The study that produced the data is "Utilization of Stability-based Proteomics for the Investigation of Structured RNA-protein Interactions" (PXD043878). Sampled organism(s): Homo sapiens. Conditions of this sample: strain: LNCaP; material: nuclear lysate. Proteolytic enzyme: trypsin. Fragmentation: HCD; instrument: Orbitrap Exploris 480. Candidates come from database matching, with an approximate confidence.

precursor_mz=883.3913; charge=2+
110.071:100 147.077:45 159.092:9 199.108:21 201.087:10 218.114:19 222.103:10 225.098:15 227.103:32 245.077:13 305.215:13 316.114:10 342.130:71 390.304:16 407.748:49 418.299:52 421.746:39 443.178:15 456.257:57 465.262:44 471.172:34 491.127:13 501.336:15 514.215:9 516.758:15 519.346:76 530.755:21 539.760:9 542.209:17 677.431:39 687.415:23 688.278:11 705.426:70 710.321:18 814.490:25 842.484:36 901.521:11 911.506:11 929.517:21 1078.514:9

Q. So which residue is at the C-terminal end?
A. Q (glutamine).

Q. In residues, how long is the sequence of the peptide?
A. Residues: 12.

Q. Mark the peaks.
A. [(147.077, "y1"), (218.114, "y2"), (688.278, "y6"), (418.299, "b1"), (519.346, "b2"), (705.426, "b3"), (842.484, "b4"), (929.517, "b5"), (1078.514, "b6"), (539.760, "b6++"), (710.321, "b9++"), (201.087, "y2-NH3"), (501.336, "b2-H2O"), (687.415, "b3-H2O"), (911.506, "b5-H2O"), (530.755, "b6-H2O++"), (390.304, "a1"), (677.431, "a3"), (814.490, "a4"), (901.521, "a5"), (199.108, "internal PE-CO"), (225.098, "internal HS"), (227.103, "internal PE"), (245.077, "internal ED"), (316.114, "internal DEA"), (342.130, "internal PED"), (471.172, "internal PEDE"), (491.127, "internal C(mmts)PED"), (542.209, "internal PEDEA"), (110.071, "immonium H"), (159.092, "immonium W"), (305.215, "tag ion")]

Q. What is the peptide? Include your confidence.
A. (tmtpro)-LTWHSC(mmts)PEDEAQ (prob. 0.99)